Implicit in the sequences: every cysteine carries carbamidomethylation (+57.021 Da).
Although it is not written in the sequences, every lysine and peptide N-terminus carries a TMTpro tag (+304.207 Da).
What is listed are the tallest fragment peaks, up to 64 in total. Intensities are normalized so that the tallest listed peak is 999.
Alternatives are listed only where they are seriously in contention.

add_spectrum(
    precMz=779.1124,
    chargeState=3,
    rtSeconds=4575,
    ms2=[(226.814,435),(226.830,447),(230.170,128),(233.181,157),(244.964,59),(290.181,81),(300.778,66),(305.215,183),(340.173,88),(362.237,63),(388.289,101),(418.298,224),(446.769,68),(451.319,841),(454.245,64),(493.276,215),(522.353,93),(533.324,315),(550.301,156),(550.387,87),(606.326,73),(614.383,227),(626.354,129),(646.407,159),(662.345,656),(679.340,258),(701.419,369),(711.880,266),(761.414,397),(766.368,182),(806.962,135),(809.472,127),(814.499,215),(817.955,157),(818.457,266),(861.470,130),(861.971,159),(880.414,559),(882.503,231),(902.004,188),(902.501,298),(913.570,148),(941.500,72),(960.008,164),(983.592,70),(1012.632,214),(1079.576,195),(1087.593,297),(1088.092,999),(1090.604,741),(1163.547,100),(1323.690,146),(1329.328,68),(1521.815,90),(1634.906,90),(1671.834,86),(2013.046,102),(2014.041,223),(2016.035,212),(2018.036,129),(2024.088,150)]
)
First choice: LDLYRDQDVVLSYK - 0.99
Modifications: only the fixed ones; Mass error: +3.1 ppm; Bond coverage: 10 of 13; From protein: Amine oxidase, flavin-containing (Bd2540, Q6MK71); Order not fixed by the main ion series: R5-D8
Peak labels: {"451.319": "y1", "614.383": "y2", "701.419": "y3", "814.499": "y4", "913.570": "y5", "1012.632": "y6", "902.004": "y12++", "418.298": "b1", "533.324": "b2", "646.407": "b3", "809.472": "b4", "1323.690": "b8", "662.345": "b8++", "711.880": "b9++", "1521.815": "b10", "761.414": "b10++", "1634.906": "b11", "817.955": "b11++", "861.470": "b12++", "305.215": "intact tag", "818.457": "b11++ M+1", "861.971": "b12++ M+1", "902.501": "y12++ M+1"}

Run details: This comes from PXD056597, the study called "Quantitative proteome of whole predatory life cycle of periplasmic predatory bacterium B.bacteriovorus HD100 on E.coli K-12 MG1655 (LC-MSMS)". The sample material stems from Bdellovibrio bacteriovorus HD100. Recorded for this sample: strain: HD100 and K-12 MG1655; material: cell pellet; genotype: wild type; medium: Ca/HEPES buffer. The protease here was trypsin. Spectra were acquired on Orbitrap Fusion Lumos.